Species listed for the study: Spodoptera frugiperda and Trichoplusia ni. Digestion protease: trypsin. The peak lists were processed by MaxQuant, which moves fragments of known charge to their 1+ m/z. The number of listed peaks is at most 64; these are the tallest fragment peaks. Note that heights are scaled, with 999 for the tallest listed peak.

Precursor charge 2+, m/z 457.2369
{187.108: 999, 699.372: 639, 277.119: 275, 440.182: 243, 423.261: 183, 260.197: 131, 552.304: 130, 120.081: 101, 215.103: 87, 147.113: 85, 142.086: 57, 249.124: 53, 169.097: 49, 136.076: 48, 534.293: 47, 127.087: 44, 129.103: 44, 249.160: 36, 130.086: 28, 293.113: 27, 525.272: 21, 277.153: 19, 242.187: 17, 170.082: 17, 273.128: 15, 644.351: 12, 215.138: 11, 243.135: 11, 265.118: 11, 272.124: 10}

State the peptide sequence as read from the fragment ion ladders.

For precursor m/z 457.2369 and charge 2+: neutral mass 912.459 Da.

Beginning at water plus a proton (19.018), read the y ions from the C-terminus:
y1 147.113: +128.095 = K
y2 260.197: +113.084 = L/I
y3 423.261: +163.064 = Y
y4 552.304: +129.043 = E
y5 699.372: +147.068 = F
Difference between MH+ and the last y ion: 214.09 = perhaps D + V (order unknown)

These singly charged ions give only part of the sequence: [214.09 Da]FEYLK. L is written for L/I.

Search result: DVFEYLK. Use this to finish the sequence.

- DV: calculated 214.095, observed 214.09
The whole peptide comes to 912.459 Da, against 912.459 measured.

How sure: 99%
Peak labels: [(120.081, "imm. F"), (129.103, "y1-H2O"), (130.086, "y1-NH3"), (136.076, "imm. Y"), (147.113, "y1"), (187.108, "a2"), (215.103, "b2"), (242.187, "y2-H2O"), (249.124, "int. FE-CO"), (249.160, "int. YL-CO"), (260.197, "y2"), (265.118, "int. EY-CO"), (277.119, "int. FE"), (277.153, "int. YL"), (293.113, "int. EY"), (423.261, "y3"), (440.182, "int. FEY"), (534.293, "y4-H2O"), (552.304, "y4"), (699.372, "y5")]